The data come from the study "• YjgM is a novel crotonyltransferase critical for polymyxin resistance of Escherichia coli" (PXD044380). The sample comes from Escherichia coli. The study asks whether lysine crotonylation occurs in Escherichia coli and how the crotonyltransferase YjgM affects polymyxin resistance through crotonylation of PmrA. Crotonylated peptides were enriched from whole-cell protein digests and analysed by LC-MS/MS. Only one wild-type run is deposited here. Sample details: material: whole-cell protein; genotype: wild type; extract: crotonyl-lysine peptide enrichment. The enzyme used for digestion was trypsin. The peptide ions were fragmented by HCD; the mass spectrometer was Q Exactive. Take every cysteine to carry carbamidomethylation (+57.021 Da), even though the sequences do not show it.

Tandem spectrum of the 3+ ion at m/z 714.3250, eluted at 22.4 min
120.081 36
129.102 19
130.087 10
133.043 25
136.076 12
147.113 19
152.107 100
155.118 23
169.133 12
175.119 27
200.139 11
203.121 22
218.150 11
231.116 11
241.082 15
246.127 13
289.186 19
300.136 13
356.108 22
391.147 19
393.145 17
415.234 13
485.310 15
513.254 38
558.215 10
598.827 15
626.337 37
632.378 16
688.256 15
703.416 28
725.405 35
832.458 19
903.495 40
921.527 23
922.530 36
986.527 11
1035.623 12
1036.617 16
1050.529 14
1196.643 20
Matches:
#1 QEDANFSNNAM(+15.99)AEAFK(+68.03)AAK: 0.99
Molecular formula: C91H137N25O33S
Mass error: +0.0 ppm
Explained intensity: 40%
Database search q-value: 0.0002
Taxon: Escherichia coli
Measured neutral mass: 2139.953 Da
Assigned peaks:
903.495  y8
120.081  immonium F
703.416  y6
356.108  b3-NH3
289.186  y3
832.458  y7
147.113  y1
129.102  y1-H2O
632.378  y5
241.082  b2-NH3
485.310  y4
688.256  b6-NH3
1050.529  y9
415.234  internal AFK(+68.03)
200.139  y2-H2O
218.150  y2
986.527  y9-CH4SO
130.087  y1-NH3
558.215  b5